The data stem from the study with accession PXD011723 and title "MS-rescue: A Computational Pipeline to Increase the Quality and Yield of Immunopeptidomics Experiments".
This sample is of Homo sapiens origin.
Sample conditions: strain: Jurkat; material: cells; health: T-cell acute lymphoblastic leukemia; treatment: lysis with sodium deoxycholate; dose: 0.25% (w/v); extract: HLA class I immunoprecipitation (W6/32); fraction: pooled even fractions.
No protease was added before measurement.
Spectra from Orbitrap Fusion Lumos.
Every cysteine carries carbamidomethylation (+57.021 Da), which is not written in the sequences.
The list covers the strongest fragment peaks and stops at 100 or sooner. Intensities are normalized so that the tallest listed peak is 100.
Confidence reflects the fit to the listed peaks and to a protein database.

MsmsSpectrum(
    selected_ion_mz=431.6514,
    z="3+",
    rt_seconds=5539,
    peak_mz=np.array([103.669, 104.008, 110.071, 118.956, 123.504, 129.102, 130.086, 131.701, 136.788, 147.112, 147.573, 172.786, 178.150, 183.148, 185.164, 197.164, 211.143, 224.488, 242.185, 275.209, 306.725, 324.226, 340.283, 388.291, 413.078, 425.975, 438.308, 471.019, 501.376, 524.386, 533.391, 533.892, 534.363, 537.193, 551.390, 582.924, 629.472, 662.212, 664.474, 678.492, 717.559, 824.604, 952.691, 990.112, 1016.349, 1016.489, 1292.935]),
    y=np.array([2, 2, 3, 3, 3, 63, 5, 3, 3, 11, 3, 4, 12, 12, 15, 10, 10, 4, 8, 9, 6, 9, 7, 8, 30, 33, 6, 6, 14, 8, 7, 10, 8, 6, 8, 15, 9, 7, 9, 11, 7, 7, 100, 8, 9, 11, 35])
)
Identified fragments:
y1 +K: 147.112
y2 +K: 275.209
y3 +I: 388.291
y4 +I: 501.376
y5 +K: 629.472
y8 +PLL: 952.691
y9^2 +L: 533.391
y10^2 +V: 582.924
b4: 438.308
b5 +L: 551.390
b6 +L: 664.474
y1-18: 129.102
y1-17: 130.086
y5-17^2: 306.725
b2-17: 211.143
b3-17: 324.226
b5-17: 534.363
p-17^3: 425.975
p: 1292.935
int LK: 242.185
int PLLKII: 678.492
Match: KVLPLLKIIKK
Match probability: 0.99
Precursor error: +0.4 ppm; Intensity explained: 66%; Backbone bonds with an ion: 10 of 10; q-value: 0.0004; Neutral mass: 1291.932 Da; Order taken from the database: none